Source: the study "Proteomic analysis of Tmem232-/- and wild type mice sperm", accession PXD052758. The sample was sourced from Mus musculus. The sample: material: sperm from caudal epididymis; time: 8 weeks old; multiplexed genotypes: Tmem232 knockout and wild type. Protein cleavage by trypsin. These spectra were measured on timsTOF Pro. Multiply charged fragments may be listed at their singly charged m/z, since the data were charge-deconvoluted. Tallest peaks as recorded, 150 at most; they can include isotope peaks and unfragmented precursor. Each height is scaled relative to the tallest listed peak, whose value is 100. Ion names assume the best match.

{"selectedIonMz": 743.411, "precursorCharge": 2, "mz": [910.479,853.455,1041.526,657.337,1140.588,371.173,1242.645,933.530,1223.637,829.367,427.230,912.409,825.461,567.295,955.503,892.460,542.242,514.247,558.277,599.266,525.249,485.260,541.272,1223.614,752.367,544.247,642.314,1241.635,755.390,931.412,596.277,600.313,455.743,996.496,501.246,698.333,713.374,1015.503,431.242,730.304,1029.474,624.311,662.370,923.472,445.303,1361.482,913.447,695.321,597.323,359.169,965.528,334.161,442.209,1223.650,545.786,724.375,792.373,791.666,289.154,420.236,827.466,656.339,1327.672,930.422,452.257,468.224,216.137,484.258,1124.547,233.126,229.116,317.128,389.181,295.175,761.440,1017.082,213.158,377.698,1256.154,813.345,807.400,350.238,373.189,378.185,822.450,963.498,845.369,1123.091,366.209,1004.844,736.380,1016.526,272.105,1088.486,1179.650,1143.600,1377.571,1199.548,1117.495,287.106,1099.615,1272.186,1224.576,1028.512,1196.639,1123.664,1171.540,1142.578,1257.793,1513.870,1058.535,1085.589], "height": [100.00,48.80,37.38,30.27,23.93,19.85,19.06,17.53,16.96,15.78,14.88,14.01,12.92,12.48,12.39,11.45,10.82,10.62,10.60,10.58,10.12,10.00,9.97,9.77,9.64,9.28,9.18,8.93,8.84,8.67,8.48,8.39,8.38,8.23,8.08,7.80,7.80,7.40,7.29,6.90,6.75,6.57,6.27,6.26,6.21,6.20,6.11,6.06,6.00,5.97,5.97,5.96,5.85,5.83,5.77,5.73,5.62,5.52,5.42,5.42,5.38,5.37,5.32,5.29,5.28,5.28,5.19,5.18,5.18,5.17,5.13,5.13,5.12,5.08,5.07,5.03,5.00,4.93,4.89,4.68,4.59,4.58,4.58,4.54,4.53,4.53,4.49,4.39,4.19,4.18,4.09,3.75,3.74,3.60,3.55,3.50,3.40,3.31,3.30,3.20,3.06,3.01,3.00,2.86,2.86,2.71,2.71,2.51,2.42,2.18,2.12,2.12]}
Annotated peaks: y4 445.303, b2 +VL 213.158, b6 600.313, b7 +G 657.337, b9 +PV 853.455, b10 +G 910.479, b11 +M 1041.526, b12 +V 1140.588, b13 +T 1241.635, b8-H2O 736.380, b10-H2O 892.460, b13-H2O 1223.637, a9 825.461, int VC(+57.02)G 317.128, int LVC(+57.02) 373.189, int GMVT 389.181, int PVGMV 484.258
Peptide: VLVC(+57.02)GAGPVGMVTLL (prob. 0.99)
Chemical formula: C66H116N16O18S2
Monoisotopic mass: 1484.8095 Da
Protein: Sorbitol dehydrogenase (Sord, Q64442)
Neutral mass: 1484.807 Da
Peptide ends: one end was not made by the enzyme